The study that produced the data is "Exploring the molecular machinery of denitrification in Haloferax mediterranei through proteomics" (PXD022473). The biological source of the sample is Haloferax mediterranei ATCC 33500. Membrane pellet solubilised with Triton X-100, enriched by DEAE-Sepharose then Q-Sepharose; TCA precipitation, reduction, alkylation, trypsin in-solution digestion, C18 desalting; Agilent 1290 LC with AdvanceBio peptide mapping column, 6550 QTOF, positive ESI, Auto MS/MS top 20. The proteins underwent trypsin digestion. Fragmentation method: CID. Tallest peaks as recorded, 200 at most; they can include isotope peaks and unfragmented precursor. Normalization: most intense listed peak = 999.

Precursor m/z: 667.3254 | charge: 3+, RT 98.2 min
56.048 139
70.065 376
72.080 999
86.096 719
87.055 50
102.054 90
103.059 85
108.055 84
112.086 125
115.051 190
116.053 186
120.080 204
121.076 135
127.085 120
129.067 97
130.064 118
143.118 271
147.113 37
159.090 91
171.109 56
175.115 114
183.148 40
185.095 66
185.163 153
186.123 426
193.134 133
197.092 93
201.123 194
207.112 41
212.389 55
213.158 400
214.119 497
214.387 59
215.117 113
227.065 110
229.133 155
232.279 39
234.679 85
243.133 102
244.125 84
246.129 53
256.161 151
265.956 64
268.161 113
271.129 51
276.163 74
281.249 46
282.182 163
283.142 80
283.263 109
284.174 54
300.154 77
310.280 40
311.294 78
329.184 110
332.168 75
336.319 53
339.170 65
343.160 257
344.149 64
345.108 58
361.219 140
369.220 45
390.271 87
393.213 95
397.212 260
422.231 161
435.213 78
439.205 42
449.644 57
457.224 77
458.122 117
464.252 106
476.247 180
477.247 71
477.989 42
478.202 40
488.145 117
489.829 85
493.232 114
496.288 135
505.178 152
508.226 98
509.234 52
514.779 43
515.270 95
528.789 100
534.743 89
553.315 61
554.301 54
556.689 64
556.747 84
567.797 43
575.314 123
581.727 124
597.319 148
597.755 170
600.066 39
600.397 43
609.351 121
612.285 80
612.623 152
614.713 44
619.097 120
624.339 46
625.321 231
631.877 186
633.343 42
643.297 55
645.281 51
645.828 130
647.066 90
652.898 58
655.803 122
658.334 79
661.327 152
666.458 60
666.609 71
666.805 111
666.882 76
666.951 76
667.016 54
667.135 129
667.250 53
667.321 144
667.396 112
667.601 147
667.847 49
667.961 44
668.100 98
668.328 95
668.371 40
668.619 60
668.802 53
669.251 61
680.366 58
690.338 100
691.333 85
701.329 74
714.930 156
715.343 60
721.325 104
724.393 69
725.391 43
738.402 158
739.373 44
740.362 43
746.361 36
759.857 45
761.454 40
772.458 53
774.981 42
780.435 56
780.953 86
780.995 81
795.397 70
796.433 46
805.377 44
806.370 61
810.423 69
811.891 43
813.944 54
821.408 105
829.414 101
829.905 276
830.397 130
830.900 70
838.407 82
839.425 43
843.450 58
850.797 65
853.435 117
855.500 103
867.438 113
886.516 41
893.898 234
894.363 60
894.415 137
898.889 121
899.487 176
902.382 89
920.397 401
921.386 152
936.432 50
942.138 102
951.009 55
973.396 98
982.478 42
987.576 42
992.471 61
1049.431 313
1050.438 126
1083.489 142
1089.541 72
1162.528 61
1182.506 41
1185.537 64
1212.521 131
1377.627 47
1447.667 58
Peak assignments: [(175.115, "y1"), (361.219, "y3"), (476.247, "y4"), (575.314, "y5"), (690.338, "y6"), (805.377, "y7"), (920.397, "y8"), (1049.431, "y9"), (1162.528, "y10"), (1447.667, "y13"), (829.414, "y15 2+"), (115.051, "b1"), (214.119, "b2"), (343.160, "b3"), (624.339, "b6"), (739.373, "b7"), (902.382, "y8-H2O"), (87.055, "a1"), (186.123, "a2"), (661.327, "prec-H2O 3+"), (667.321, "prec 3+"), (282.182, "int PLA"), (300.154, "int LAD"), (70.065, "P immonium"), (72.080, "V immonium"), (86.096, "L/I immonium"), (102.054, "E immonium"), (112.086, "R-NH3 immonium"), (477.247, "y4 M+1"), (1050.438, "y9 M+1")]
Shortlist:
* [Carbamyl]-AVEPLADVLEDDDVDSVR (prob. 0.85)
Modified residues: carbamylation on the N-terminus; Chemical formula: C83H134N22O35; Monoisotopic mass: 1998.9382 Da; Precursor mass error: +8.1 ppm; Intensity explained: 29%; From protein: HEAT repeat domain-containing protein (HFX_1018, I3R3C6); Measured neutral mass: 1998.954 Da; Order not fixed by the main ion series: P4-L5, S16-V17